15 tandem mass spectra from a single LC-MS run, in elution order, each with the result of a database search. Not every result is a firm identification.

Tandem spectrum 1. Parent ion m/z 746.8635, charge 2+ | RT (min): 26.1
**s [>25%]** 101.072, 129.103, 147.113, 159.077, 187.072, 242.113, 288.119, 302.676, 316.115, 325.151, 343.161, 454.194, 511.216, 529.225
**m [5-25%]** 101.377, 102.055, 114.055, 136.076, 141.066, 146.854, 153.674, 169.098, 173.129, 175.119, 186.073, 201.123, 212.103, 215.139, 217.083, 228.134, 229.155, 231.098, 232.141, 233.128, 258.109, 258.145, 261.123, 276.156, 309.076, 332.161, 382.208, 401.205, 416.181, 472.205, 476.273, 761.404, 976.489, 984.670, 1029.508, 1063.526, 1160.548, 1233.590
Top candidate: GEELSSQDAVTVEK isolated at M+1
Match confidence: almost certain
PTMs: none
Theoretical neutral mass: 1490.7100 Da
Bonds covered: 8 of 13
Residues the ladder does not order: G1-E2, S6-Q7, D8-V10, T11-V12
Fragment assignments: b2 (187.072) | a2 (159.077) | a3 (288.119) | b3 (316.115) | y1-H2O (129.103) | y1 (147.113) | imm(Q) (101.072) | y2-H2O (258.145) | y10 (1063.526) | y4 (476.273) | imm(E) (102.055) | y9 (976.489) | y7 (761.404) | y2 (276.156)

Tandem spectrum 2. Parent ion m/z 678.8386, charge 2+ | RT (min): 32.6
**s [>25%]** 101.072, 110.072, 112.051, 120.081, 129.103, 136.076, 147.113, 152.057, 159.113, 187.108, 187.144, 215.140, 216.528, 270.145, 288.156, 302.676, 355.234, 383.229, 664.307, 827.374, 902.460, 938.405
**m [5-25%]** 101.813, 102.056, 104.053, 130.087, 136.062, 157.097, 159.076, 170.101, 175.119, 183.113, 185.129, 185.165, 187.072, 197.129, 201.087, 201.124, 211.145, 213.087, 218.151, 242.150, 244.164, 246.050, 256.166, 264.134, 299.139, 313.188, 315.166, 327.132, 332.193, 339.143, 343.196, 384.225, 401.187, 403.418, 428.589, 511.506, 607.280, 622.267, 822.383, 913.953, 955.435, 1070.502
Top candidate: SVTIQYGGSMNAK isolated at M+1
Match confidence: almost certain
PTMs: none
Theoretical neutral mass: 1354.6551 Da
Bonds covered: 8 of 12
Residues the ladder does not order: S1-V2, G7-M10
Fragment assignments: a2 (159.113) | b3-H2O (270.145) | TI-CO internal (187.144) | b2 (187.108) | b3 (288.156) | y7 (664.307) | y8 (827.374) | y1 (147.113) | imm(Y) (136.076) | y9-NH3 (938.405) | y1-H2O (129.103) | imm(Q) (101.072) | b4-H2O (383.229) | TI internal (215.140) | y9 (955.435) | y3 (332.193) | IQ internal (242.150) | y2-NH3 (201.124) | imm(M) (104.053) | TI-H2O internal (197.129) | TIQ internal (343.196) | y1-NH3 (130.087) | y2 (218.151) | y3-NH3 (315.166)

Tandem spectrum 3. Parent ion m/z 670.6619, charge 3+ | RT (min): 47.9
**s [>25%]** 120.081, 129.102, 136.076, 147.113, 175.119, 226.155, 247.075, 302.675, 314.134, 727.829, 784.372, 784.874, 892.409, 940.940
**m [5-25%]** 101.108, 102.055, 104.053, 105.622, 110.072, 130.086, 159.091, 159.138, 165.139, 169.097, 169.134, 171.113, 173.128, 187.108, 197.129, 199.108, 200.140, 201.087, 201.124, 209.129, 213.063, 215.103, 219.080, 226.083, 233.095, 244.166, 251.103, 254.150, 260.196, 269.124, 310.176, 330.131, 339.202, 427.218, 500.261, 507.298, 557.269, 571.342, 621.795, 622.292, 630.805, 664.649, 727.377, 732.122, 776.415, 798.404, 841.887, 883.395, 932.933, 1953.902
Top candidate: KPTDIPDEDRDFYLER isolated at M+1
Match confidence: almost certain
PTMs: none
Theoretical neutral mass: 2007.9538 Da
Bonds covered: 10 of 15
Residues the ladder does not order: P6-D7, D9-D11, F12-Y13, L14-E15
Fragment assignments: y15²⁺ (940.940) | y1 (175.119) | imm(Y) (136.076) | b2 (226.155) | y11²⁺ (727.829) | y12²⁺ 13C (784.874) | y12²⁺ (784.372) | PTD internal (314.134) | imm(F) (120.081) | y14²⁺ (892.409) | y9²⁺ 13C (622.292) | y9²⁺ (621.795) | y5 (727.377) | PT-CO internal (171.113) | PTDI internal (427.218) | b3-NH3 (310.176) | y3²⁺ (209.129) | precursor-NH3³⁺ (664.649) | PT internal (199.108) | y13²⁺ (841.887) | a1 (101.108) | y8²⁺ (557.269) | imm(E) (102.055)

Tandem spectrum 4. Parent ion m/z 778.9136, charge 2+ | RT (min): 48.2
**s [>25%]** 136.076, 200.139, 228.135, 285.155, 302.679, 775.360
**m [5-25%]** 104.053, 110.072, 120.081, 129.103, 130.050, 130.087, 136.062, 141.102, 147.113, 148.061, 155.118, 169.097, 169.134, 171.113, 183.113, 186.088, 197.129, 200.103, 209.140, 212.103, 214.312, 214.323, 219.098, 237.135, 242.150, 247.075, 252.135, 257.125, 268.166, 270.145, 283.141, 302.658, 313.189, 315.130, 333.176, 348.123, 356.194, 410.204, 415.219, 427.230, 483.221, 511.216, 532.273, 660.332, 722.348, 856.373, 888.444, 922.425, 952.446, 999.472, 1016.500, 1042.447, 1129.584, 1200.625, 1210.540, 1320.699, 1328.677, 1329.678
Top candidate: NIGAALQIDQAQADK isolated at M+1
Match confidence: almost certain
PTMs: none
Theoretical neutral mass: 1554.8002 Da
Bonds covered: 11 of 14
Residues the ladder does not order: N1-I2, A11-Q12, A13-D14
Fragment assignments: a2 (200.139) | b2 (228.135) | b3 (285.155) | y7 (775.360) | y9 (1016.500) | b4 (356.194) | y1 (147.113) | y1-H2O (129.103) | y10 (1129.584) | y8 (888.444) | y13 13C (1329.678) | QA internal (200.103) | y3 (333.176) | y5 (532.273) | LQ internal (242.150) | y11 (1200.625) | y13 (1328.677) | y1-NH3 (130.087) | y9-NH3 (999.472) | y6 (660.332) | b5 (427.230) | DQA internal (315.130) | ALQ internal (313.189) | b5-NH3 (410.204) | IG internal (171.113)

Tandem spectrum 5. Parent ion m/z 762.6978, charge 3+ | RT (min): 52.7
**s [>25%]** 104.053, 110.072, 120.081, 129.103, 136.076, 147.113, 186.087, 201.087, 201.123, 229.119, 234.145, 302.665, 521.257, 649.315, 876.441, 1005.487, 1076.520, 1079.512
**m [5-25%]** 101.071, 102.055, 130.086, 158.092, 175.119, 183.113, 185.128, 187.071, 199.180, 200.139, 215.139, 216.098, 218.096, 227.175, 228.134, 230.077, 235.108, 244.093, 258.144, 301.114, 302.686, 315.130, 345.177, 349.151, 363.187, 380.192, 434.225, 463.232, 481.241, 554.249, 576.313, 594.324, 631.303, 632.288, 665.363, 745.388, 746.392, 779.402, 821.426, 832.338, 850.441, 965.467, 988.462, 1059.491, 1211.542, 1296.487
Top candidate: LEHTIANADNTAEN[Deamidated]LQASESR isolated at M+1
Match confidence: about even
Runners-up: LEHTIANADNTAENLQ[Deamidated]ASESR isolated at M+1, less likely; LEHTIANADNTAENLQASESR isolated at M+2, less likely
Fragment assignments for the leading candidate: imm(H) (110.072) | b10 (1079.512) | b5 (594.324) | b6 (665.363) | b9 (965.467) | b7 (779.402) | b5-H2O (576.313) | b3 (380.192) | imm(E) (102.055) | b8 (850.441) | b4 (481.241) | y1 (175.119) | b4-H2O (463.232) | a2 (215.139) | y1-NH3 (158.092) | imm(Q) (101.071)

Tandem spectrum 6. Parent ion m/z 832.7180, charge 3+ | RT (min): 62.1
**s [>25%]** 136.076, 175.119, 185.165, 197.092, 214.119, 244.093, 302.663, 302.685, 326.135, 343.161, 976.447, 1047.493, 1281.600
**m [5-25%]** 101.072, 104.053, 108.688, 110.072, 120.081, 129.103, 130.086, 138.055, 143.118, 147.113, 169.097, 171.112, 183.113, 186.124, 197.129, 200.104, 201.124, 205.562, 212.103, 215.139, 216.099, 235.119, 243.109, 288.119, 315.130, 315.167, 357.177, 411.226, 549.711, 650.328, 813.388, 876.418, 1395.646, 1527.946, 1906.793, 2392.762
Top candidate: VNEIAQDVDDNPHAYYFEQAR isolated at M+2
Match confidence: highly likely
PTMs: none
Theoretical neutral mass: 2493.1197 Da
Bonds covered: 9 of 20
Residues the ladder does not order: V1-N2, I4-D10, P12-H13, F17-A20
Fragment assignments: b3 (343.161) | b2 (214.119) | NE internal (244.093) | y7 (976.447) | y8 (1047.493) | b2-NH3 (197.092) | b3-NH3 (326.135) | y10 (1281.600) | imm(Y) (136.076) | y1 (175.119) | NEI internal (357.177) | PH internal (235.119) | a3 (315.167) | AQD internal (315.130) | imm(Q) (101.072) | y11 (1395.646) | imm(F) (120.081) | a2 (186.124) | y6 (813.388) | y5 (650.328) | NE-CO internal (216.099) | imm(H) (110.072) | AQ internal (200.104) | NP internal (212.103)

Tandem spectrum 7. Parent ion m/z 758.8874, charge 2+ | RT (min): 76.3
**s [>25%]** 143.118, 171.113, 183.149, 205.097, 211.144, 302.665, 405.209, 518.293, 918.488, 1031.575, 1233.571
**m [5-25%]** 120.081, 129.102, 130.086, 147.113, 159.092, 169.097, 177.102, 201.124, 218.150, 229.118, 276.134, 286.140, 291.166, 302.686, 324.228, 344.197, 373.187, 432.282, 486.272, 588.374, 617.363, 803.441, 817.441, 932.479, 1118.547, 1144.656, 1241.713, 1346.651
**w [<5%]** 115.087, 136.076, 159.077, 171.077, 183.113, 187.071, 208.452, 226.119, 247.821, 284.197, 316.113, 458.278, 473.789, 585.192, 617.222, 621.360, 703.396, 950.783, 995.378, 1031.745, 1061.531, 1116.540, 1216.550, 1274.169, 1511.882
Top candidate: not identified

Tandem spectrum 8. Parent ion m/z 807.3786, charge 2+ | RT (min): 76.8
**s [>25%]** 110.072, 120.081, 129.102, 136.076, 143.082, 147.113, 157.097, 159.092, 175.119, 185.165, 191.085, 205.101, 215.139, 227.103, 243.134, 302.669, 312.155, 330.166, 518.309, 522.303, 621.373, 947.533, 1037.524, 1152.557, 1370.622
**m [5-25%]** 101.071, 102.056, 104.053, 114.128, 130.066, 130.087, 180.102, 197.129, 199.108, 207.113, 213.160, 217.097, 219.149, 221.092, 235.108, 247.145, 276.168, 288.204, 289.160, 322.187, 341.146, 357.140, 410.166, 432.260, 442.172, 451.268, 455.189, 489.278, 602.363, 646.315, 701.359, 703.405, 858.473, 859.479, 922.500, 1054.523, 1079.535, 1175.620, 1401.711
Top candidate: LESMDDDSVVAYIR isolated at M+1
Match confidence: almost certain
PTMs: none
Theoretical neutral mass: 1611.7450 Da
Bonds covered: 10 of 13
Residues the ladder does not order: L1-E2, D7-V9
Fragment assignments: a2 (215.139) | imm(Y) (136.076) | b2 (243.134) | y1 (175.119) | y10 (1152.557) | y5 (621.373) | b3 (330.166) | y4 (522.303) | y12 (1370.622) | y9 (1037.524) | b3-H2O (312.155) | y8 (922.500) | y3 (451.268) | imm(M) (104.053) | imm(E) (102.056) | y2 (288.204) | y6-NH3 (703.405)

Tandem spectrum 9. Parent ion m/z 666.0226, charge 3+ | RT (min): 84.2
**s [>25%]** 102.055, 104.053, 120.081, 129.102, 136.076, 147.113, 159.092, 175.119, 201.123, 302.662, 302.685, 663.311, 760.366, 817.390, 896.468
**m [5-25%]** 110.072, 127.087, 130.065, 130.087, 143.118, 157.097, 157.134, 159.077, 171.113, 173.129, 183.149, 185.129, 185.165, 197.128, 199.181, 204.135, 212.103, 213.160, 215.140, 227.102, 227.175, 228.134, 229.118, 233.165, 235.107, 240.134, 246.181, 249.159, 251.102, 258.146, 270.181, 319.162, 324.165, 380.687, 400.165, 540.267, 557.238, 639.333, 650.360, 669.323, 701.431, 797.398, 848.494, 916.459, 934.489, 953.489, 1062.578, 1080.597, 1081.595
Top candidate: EKPE[Methyl]VAEVIAVGPGGMVDGK
Match confidence: more likely than not
Runners-up: EKPEVAE[Methyl]VIAVGPGGMVDGK, less likely
Fragment assignments for the leading candidate: y1-H2O (129.102) | y9 (817.390) | y8 (760.366) | imm(M) (104.053) | a1 (102.055) | b8 (896.468) | y1 (147.113) | y7 (663.311) | y2 (204.135) | PGGMVD internal (557.238) | b2-H2O (240.134) | y3 (319.162) | y1-NH3 (130.087) | y10 (916.459) | y8²⁺ (380.687) | b10 13C (1081.595) | b2 (258.146) | PE[Methyl]VAEV internal (639.333) | b7 (797.398) | b10 (1080.597) | AVG internal (228.134) | PE[Methyl]VAE internal (540.267) | b6-H2O (650.360) | GPG internal (212.103) | b10-H2O (1062.578)

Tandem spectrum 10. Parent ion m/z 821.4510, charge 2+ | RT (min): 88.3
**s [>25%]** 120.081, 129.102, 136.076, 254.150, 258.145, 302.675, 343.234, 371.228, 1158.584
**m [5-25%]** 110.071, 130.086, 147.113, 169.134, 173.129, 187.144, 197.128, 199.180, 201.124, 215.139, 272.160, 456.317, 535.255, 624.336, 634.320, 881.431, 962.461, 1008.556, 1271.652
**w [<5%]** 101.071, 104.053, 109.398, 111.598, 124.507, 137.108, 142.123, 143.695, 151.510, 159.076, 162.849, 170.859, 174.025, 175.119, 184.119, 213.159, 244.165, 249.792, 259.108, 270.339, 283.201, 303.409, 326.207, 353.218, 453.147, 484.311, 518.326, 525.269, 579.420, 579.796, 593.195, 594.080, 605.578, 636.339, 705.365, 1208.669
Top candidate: unknown

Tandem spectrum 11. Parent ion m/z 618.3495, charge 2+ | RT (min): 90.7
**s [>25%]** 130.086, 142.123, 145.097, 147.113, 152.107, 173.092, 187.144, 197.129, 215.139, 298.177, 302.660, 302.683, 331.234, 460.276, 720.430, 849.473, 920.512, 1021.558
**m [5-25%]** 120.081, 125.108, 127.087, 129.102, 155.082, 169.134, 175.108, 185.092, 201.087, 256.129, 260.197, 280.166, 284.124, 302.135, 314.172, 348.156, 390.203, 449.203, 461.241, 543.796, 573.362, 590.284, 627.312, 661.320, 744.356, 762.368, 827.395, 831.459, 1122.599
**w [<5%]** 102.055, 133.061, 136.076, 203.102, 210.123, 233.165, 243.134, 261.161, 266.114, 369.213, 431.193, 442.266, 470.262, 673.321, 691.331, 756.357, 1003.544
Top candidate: unidentified

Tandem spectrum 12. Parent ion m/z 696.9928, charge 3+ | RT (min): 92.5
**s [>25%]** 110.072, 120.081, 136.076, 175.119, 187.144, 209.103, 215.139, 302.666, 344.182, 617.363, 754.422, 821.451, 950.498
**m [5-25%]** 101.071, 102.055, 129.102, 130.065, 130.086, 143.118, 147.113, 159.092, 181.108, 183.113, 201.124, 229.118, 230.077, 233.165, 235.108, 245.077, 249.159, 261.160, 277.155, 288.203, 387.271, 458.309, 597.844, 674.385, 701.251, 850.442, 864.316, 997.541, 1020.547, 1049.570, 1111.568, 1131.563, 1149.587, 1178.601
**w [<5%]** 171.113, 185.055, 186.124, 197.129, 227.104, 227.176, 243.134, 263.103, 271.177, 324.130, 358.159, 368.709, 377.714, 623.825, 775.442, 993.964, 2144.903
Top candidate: HADFDDYLDELHTEVIR isolated at M+1
Match confidence: almost certain
PTMs: none
Theoretical neutral mass: 2086.9596 Da
Bonds covered: 10 of 16
Residues the ladder does not order: H1-A2, F4-D6, D9-L11, T13-E14
Fragment assignments: imm(H) (110.072) | imm(Y) (136.076) | EL-CO internal (215.139) | imm(F) (120.081) | y1 (175.119) | b2 (209.103) | y6 (754.422) | y5 (617.363) | a2 (181.108) | YL-CO internal (249.159) | imm(E) (102.055) | LD-CO internal (201.124) | LD internal (229.118) | y9 (1111.568) | b7 (864.316) | b6 (701.251) | y2 (288.203) | y3 (387.271) | DF-CO internal (235.108) | DE internal (245.077) | YL internal (277.155) | EL internal (243.134) | y2-NH3 (271.177) | b3 (324.130) | y6²⁺ (377.714) | y6-H2O²⁺ (368.709) | LDE internal (358.159) | DF internal (263.103)

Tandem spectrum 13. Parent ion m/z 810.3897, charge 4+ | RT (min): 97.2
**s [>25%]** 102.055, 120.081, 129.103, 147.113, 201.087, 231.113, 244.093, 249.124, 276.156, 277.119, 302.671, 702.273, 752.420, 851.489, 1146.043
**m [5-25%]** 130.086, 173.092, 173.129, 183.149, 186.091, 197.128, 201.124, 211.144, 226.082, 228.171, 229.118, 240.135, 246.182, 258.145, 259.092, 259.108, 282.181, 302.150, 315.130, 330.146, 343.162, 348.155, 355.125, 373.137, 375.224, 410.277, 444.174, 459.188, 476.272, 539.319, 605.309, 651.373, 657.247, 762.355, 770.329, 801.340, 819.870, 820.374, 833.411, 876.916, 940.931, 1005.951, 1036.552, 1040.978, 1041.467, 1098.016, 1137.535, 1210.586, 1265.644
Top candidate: EFAENEVKPLAEEIDEEERFPMETVEK isolated at M+1
Match confidence: almost certain
PTMs: none
Theoretical neutral mass: 3236.5071 Da
Bonds covered: 13 of 26
Residues the ladder does not order: E1-F2, E4-K8, P9-L10, A11-E12, E13-I14, E16-F20, P21-M22
Fragment assignments: y1-H2O (129.103) | a2 (249.124) | imm(F) (120.081) | AE internal (201.087) | a1 (102.055) | y1 (147.113) | EN internal (244.093) | b6-H2O (702.273) | b2 (277.119) | y19²⁺ (1146.043) | y2 (276.156) | b3-H2O (330.146) | PL-CO internal (183.149) | y1-NH3 (130.086) | y2-H2O (258.145) | NEV internal (343.162) | b2-H2O (259.108) | y4 (476.272) | VK internal (228.171) | y13²⁺ 13C (820.374) | EN-H2O internal (226.082) | AE-CO internal (173.092) | y7 (833.411) | y13²⁺ (819.870) | AENE internal (444.174) | AEN internal (315.130) | PLA internal (282.181) | PL internal (211.144) | ENE internal (373.137) | KPLA internal (410.277) | TV internal (201.124) | y17²⁺ (1040.978) | EE internal (259.092) | y3 (375.224) | y5 (605.309) | ENE-H2O internal (355.125) | y12²⁺ (762.355) | EV internal (229.118) | y15²⁺ (940.931) | b3 (348.155) | TV-CO internal (173.129) | b4-H2O (459.188) | y19-NH3²⁺ (1137.535) | b7-H2O (801.340)

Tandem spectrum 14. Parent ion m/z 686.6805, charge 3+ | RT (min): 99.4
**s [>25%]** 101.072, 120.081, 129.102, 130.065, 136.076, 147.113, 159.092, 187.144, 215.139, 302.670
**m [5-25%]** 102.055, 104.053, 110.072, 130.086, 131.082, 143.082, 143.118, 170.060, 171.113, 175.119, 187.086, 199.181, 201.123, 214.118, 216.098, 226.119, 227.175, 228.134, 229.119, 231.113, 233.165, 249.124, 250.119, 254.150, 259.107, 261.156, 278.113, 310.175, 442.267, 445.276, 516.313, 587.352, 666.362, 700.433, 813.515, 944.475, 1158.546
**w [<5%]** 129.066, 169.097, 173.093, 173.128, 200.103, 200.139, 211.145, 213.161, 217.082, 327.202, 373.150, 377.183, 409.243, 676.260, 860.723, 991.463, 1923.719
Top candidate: EFGGSDTYATSQILAAAINK isolated at M+1
Match confidence: highly likely
PTMs: none
Theoretical neutral mass: 2056.0113 Da
Bonds covered: 7 of 19
Residues the ladder does not order: E1-Q12, A17-I18
Fragment assignments: imm(Y) (136.076) | imm(F) (120.081) | y1-H2O (129.102) | y1 (147.113) | imm(Q) (101.072) | y6 (587.352) | y2 (261.156) | y7 (700.433) | y1-NH3 (130.086) | b2-H2O (259.107) | a1 (102.055) | a2 (249.124) | AAA internal (214.118) | y5 (516.313) | y4 (445.276) | y2²⁺ (131.082) | y8 (813.515) | SQIL internal (442.267) | b7-H2O (676.260) | LAAA internal (327.202) | b4-H2O (373.150)

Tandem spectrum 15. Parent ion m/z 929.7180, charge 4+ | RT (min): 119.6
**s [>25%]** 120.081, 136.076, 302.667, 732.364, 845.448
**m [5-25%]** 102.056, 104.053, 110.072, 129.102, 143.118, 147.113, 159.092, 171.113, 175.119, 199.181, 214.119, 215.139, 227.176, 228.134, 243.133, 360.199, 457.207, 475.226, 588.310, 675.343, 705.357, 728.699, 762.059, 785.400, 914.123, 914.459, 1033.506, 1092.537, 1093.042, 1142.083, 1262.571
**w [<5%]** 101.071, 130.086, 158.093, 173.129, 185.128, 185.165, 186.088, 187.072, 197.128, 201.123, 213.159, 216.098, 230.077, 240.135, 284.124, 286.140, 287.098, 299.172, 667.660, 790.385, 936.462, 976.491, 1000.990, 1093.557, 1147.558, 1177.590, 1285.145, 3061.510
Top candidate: VNIEVNHATLAGHTFEHELAVAVDNGMLGSIDANR isolated at M+1
Match confidence: more likely than not
Runners-up: VNIEVN[Deamidated]HATLAGHTFEHELAVAVDNGMLGSIDANR, less likely
Fragment assignments for the leading candidate: y7 (732.364) | y8 (845.448) | imm(F) (120.081) | b2 (214.119) | y6 (675.343) | y4 (475.226) | y1 (175.119) | b20³⁺ (728.699) | y3 (360.199) | AV-CO internal (143.118) | imm(M) (104.053) | b21²⁺ (1142.083) | NI internal (228.134) | AV internal (171.113) | imm(E) (102.056) | y5 (588.310) | b20²⁺ 13C (1093.042) | TL internal (215.139) | y10 (1033.506) | imm(H) (110.072) | y12 (1262.571) | b20²⁺ (1092.537) | b22³⁺ (785.400) | IE internal (243.133) | SI internal (201.123) | SI-CO internal (173.129) | y1-NH3 (158.093) | AN internal (186.088) | DNG internal (287.098) | b22²⁺ (1177.590) | TL-H2O internal (197.128) | DN internal (230.077) | y9 (976.491) | AVD internal (286.140) | DA internal (187.072) | LA internal (185.128) | y11 (1147.558)

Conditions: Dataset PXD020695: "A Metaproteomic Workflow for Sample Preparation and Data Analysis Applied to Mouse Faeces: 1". Sample details: organism: mouse gut metagenome; material: faeces. Enzyme: trypsin. Instrument used: Q Exactive HF. Fragmentation used: HCD.